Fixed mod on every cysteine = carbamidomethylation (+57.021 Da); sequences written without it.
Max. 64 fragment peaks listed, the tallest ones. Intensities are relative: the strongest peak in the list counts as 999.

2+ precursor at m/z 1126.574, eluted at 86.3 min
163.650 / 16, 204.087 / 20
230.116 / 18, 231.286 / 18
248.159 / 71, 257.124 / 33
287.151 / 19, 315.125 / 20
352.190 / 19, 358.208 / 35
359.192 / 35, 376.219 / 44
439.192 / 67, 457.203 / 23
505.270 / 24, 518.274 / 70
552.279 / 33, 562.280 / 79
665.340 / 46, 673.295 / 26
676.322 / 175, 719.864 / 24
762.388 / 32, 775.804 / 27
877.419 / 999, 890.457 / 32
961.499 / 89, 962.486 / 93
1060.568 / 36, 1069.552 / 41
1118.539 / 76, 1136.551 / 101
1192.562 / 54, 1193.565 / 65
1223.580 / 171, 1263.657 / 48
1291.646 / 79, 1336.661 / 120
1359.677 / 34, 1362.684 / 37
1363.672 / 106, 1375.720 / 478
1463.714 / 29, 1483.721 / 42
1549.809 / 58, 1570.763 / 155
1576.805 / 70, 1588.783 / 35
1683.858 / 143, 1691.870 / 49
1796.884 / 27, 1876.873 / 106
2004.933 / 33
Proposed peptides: {"DVFRFPDPFAVATINGEQTK": "99%"}
Modified residues: none; Elemental formula: C103H154N26O31; Monoisotopic mass: 2251.1273 Da; Measured neutral mass: 2251.133 Da; Order taken from the database: D1-R4, P8-A10, T19-K20
Fragment ions:
248.159	y2
358.208	y3-H2O
359.192	y3-NH3
376.219	y3
505.270	y4
518.274	b4
562.280	y5
665.340	b5
676.322	y6
762.388	b6
877.419	b7
890.457	y8
961.499	y9
1060.568	y10
1192.562	b10
1193.565	b10 isotope
1263.657	a11
1291.646	b11
1362.684	b12
1375.720	y13
1463.714	b13
1570.763	y15-NH3
1576.805	b14

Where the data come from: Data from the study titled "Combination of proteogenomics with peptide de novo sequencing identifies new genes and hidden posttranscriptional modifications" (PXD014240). Sample source (organism): Sordaria macrospora. Conditions of this sample: strain: R19027 (wild type); genotype: wild type; genome: PRJNA391581; material: mycelium; time: 7 days; medium: BMM liquid medium; method: trypsin digestion, pH 8. Proteins were proteolysed with trypsin.